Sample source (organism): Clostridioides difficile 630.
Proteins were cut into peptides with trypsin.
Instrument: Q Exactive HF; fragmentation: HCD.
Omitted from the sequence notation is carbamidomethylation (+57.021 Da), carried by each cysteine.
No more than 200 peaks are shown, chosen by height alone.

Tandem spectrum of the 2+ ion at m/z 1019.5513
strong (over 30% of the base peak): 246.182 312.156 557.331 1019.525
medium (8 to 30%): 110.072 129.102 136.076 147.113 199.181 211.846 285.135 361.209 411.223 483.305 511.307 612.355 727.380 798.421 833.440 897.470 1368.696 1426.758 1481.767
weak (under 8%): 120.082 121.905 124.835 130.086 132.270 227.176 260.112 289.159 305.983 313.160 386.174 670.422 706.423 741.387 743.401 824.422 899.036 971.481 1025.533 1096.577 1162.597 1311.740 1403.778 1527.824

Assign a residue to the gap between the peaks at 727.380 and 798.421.
Peak-to-peak difference 71.041; matches alanine (A), residue mass 71.037.

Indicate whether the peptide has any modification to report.
None.

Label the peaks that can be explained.
mz,ion
147.113,y1
246.182,y2
361.209,y3
557.331,y5
670.422,y6
1311.740,y13
1426.758,y14
1527.824,y15
227.176,b2
511.307,b4
612.355,b5
727.380,b6
798.421,b7
897.470,b8
1025.533,b9
1096.577,b10
1368.696,b13
1481.767,b14
741.387,b14^2+
129.102,y1-H2O
130.086,y1-NH3
824.422,y16-NH3^2+
199.181,a2
285.135,int(FH)
312.156,int(PVD)
411.223,int(PVDV)
110.072,immonium H
120.082,immonium F
313.160,int(PVD) isotope

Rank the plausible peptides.
ILFHTDAVQATGNIPVDVK - 99%